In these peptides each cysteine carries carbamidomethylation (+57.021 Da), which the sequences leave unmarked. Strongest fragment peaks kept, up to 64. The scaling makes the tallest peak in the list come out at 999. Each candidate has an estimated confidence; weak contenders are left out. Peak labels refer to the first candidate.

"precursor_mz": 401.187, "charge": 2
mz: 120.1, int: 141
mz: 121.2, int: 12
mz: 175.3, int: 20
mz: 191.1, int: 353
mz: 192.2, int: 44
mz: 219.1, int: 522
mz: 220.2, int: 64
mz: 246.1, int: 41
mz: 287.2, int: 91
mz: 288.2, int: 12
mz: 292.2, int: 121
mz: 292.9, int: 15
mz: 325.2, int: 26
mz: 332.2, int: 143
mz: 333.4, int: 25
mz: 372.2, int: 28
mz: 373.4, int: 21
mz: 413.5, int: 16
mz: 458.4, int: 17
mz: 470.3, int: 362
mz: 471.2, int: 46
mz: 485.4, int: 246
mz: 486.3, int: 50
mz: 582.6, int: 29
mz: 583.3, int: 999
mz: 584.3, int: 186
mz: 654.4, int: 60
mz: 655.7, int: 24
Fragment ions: 175.3 y1, 246.1 y2, 470.3 y4, 583.3 y5, 292.2 y5++, 654.4 y6, 219.1 b2, 332.2 b3, 372.2 y4-H3PO4, 485.4 y5-H3PO4, 458.4 b5-H3PO4, 191.1 a2, 471.2 y4 M+1, 486.3 y5-H3PO4 M+1, 584.3 y5 M+1
Likeliest peptide: FAIGS(ph)AR
Probability correct: 0.99
Could also be: n/a
PTMs: phosphorylation on S5 | Molecular formula: C32H53N10O12P | Matched intensity: 86% | From protein: Serine/threonine-protein kinase Chk2 (CHEK2, O96017) | Taxon: Homo sapiens | Neutral mass: 800.359 Da

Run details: The biological source of the sample is Homo sapiens. Experimental condition: strain: HEK293T; material: anti-myc immunoprecipitate from cell lysate; treatment: nocodazole; medium: DMEM with 10% fetal bovine serum; extract: anti-myc immunoprecipitation. The measurements were made on LTQ Orbitrap Elite. Fragment tolerance: 0.5 m/z.